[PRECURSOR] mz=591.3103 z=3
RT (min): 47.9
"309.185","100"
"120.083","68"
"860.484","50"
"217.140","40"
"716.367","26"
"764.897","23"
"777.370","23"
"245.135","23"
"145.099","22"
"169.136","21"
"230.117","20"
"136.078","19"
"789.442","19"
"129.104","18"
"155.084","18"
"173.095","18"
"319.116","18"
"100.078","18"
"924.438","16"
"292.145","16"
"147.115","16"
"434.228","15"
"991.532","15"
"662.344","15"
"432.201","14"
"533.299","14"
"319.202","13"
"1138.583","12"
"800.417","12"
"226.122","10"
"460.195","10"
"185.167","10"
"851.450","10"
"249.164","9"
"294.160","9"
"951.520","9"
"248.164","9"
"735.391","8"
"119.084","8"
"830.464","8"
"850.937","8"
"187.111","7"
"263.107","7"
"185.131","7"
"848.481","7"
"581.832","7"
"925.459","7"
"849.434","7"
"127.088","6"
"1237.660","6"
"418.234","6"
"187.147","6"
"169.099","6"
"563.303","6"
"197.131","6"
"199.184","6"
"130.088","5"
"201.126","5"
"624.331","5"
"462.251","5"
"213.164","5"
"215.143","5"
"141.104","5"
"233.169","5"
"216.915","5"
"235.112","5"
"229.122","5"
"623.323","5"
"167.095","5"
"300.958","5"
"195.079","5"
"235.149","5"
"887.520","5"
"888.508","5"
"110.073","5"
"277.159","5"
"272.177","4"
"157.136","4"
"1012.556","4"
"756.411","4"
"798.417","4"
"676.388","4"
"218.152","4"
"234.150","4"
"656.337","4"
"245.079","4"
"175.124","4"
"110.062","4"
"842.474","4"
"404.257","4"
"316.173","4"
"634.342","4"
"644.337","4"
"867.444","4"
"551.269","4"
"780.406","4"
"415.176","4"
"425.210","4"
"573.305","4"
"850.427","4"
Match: ATAPH[Carbamidomethyl]VTLFDEVDATK (confidence 75%)
Observed mass: 1770.909 Da
Fragment assignments: imm H (110.073) | imm F (120.083) | y1-H2O (129.104) | y1-NH3 (130.088) | a2 (145.099) | y1 (147.115) | b2-H2O (155.084) | b2 (173.095) | b3-H2O (226.122) | y2 (248.164) | y3 (319.202) | y4 (434.228) | int(APH[Carbamidomethyl]V) (462.251) | y5 (533.299) | b6 (634.342) | y6-H2O (644.337) | y6 (662.344) | y12^2 (716.367) | b7 (735.391) | y13^2 (764.897) | y7 (777.370) | y14^2 (800.417) | b8-H2O (830.464) | b8 (848.481) | y15^2 (850.937) | y8 (924.438) | y10 (1138.583) | y11 (1237.660)

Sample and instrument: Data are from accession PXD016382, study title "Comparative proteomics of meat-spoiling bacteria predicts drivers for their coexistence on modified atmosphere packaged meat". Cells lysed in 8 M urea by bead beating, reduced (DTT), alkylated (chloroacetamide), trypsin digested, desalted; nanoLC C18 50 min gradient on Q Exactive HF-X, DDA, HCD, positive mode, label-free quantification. Experimental condition: material: bacterial cells; medium: meat simulation medium; time: exponential growth phase. Proteolysis was carried out with trypsin. For these measurements the instrument was Q Exactive HF-X and fragmentation was done by HCD.